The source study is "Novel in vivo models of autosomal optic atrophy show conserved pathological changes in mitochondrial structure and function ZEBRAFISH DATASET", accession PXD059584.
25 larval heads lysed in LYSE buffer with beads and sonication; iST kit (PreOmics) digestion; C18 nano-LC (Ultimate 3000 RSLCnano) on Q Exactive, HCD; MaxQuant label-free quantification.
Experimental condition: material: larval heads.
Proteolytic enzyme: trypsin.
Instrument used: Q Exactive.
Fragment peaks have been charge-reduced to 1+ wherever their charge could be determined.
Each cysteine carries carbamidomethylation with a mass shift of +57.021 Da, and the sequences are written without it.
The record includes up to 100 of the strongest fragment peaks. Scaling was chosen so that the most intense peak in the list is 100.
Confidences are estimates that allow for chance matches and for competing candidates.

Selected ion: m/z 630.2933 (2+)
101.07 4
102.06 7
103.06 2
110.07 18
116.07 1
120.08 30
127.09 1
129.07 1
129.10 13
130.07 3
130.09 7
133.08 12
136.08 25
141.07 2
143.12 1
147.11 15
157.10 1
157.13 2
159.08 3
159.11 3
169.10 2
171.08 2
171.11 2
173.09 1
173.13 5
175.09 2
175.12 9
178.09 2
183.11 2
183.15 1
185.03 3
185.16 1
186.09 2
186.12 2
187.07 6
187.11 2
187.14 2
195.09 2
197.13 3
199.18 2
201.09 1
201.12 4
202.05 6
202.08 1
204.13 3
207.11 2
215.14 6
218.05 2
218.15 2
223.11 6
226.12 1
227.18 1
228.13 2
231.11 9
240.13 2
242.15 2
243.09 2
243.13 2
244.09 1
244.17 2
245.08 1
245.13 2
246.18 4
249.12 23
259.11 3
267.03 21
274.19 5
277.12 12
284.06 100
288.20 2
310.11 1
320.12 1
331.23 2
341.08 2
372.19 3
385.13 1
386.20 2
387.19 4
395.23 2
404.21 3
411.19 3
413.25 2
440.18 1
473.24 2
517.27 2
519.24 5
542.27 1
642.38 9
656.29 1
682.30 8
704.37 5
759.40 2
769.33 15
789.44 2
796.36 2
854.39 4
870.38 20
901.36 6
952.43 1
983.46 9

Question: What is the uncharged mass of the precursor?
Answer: A neutral mass of 1258.572 Da follows from (m/z − 1.00728) × 2.

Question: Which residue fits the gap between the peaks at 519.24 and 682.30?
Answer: The observed gap, 163.06, agrees with the residue mass of tyrosine (Y), 163.06.

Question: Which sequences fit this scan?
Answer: EFLTSYDQEK
Confidence: near certain

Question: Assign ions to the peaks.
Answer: 147.11: y1; 404.21: y3; 519.24: y4; 682.30: y5; 769.33: y6; 870.38: y7; 983.46: y8; 277.12: b2; 129.10: y1-H2O; 130.09: y1-NH3; 386.20: y3-H2O; 387.19: y3-NH3; 259.11: b2-H2O; 372.19: b3-H2O; 473.24: b4-H2O; 102.06: a1; 249.12: a2; 101.07: immonium Q; 120.08: immonium F; 136.08: immonium Y

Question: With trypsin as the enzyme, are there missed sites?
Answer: No missed cleavages.

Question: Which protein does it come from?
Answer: Sodium/potassium-transporting ATPase subunit beta (atp1b1b, Q9DEY4), residues 106 to 115.